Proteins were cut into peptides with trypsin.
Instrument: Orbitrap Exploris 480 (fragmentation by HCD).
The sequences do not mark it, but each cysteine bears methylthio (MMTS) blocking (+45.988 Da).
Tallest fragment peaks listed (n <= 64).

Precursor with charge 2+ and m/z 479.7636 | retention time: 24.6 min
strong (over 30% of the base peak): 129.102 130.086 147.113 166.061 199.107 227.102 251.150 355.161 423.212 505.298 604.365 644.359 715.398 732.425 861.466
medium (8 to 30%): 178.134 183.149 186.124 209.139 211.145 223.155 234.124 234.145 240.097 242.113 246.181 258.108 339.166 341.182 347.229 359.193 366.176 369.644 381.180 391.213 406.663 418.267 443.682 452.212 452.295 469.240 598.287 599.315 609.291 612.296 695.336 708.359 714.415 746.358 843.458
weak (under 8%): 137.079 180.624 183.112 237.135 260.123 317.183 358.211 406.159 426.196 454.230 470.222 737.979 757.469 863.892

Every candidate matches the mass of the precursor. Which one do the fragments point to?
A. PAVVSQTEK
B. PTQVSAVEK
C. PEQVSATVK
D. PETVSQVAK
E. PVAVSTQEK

Option C.

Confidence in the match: 99%
Fragment annotation: y1 = 147.113, y2 = 246.181, y3 = 347.229, y4 = 418.267, y5 = 505.298, y6 = 604.365, y7 = 732.425, y8 = 861.466, b2 = 227.102, b3 = 355.161, b4 = 454.230, b6 = 612.296, y1-H2O = 129.102, y1-NH3 = 130.086, y7-H2O = 714.415, y7-NH3 = 715.398, y8-H2O = 843.458, b7-H2O = 695.336, a2 = 199.107, internal EQ-H2O = 240.097, internal SAT-H2O = 242.113, internal EQ = 258.108, internal SAT = 260.123, internal VSAT = 359.193